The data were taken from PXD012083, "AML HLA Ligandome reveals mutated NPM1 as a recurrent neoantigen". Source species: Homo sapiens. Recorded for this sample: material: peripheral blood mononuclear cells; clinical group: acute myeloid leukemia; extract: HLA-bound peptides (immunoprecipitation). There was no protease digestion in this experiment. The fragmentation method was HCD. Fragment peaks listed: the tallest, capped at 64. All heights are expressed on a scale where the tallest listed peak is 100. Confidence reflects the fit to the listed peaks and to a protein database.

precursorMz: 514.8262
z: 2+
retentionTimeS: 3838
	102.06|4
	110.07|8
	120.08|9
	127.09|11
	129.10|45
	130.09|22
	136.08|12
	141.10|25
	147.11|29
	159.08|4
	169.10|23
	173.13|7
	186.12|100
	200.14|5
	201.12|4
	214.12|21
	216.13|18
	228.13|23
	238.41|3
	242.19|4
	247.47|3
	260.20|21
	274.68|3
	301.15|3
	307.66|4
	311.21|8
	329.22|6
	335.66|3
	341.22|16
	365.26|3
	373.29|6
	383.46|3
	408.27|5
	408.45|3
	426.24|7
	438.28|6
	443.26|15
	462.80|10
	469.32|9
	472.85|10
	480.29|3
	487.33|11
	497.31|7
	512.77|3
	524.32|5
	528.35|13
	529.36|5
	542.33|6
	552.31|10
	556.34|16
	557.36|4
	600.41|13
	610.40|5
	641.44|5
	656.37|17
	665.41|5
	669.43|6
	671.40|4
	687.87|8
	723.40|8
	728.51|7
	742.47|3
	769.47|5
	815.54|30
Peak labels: a2 at 186.12; y1-H2O at 129.10; y7 at 815.54; y1 at 147.11; int. LN at 228.13; y1-NH3 at 130.09; y2 at 260.20; b2 at 214.12; int. SK at 216.13; b6 at 656.37; int. LNI at 341.22; int. SKLN at 443.26; y5 at 600.41; y4 at 487.33; y4-H2O at 469.32; int. SKL-H2O at 311.21; y6 at 728.51; y3 at 373.29; b5 at 542.33; int. SKL at 329.22; b5-H2O at 524.32; b7 at 769.47; y7²⁺ at 408.27; int. LN-CO at 200.14; y2-H2O at 242.19; b3 at 301.15
Candidates, best first:
1) NVSKLNILK (prob. 99%)
Modified residues: none; Theoretical neutral mass: 1027.6390 Da; Intensity explained: 63%; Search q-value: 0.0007; Source protein: Large ribosomal subunit protein uL4 (RPL4, P36578); Observed mass: 1027.638 Da; Residues whose order the peaks leave open: N1-V2